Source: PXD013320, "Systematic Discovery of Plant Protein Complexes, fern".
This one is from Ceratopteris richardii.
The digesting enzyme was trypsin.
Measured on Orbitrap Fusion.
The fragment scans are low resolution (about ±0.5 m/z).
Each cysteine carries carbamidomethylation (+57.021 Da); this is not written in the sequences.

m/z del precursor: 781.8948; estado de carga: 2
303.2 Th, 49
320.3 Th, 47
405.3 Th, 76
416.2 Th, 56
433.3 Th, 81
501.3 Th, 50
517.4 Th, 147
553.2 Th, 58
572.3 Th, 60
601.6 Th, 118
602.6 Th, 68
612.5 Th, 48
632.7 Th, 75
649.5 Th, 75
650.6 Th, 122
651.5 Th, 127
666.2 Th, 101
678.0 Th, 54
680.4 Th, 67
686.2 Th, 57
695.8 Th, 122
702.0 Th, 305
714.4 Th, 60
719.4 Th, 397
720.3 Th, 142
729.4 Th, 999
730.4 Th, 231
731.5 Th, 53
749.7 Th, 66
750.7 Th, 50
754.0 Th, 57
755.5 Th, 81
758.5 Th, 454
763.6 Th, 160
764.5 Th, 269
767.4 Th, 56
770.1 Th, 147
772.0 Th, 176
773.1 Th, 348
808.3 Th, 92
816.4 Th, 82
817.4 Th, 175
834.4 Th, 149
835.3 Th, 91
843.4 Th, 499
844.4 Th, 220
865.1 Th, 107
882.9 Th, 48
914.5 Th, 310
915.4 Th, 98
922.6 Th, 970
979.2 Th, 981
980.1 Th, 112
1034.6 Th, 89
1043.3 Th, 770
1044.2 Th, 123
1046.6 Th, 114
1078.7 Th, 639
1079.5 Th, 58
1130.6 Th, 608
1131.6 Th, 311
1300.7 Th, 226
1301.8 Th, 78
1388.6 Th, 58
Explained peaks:
303.2  y2 +QR
517.4  y4 +TI
729.4  y6 +PD
843.4  y7 +N
914.5  y8 +A
1130.6  y10 +SE
1300.7  y12 +GL
320.3  b3 +YVG
433.3  b4 +L
649.5  b6 +SE
834.4  b8 +AN
1388.6  b13
816.4  b8-H2O
817.4  b8-NH3
405.3  a4
773.1  precursor-H2O(2+)
730.4  y6 iso1
835.3  b8 iso1
844.4  y7 iso1
915.4  y8 iso1
1131.6  y10 iso1
1301.8  y12 iso1
Likeliest peptide: YVGLSEANPDTIQR (0.99)
Modifications: none; Chemical formula: C67H107N19O24; Monoisotopic mass: 1561.7736 Da; Cleavages seen: 9 of 13; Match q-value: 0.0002; Order taken from the database: Y1-V2, S5-E6, P9-D10, T11-I12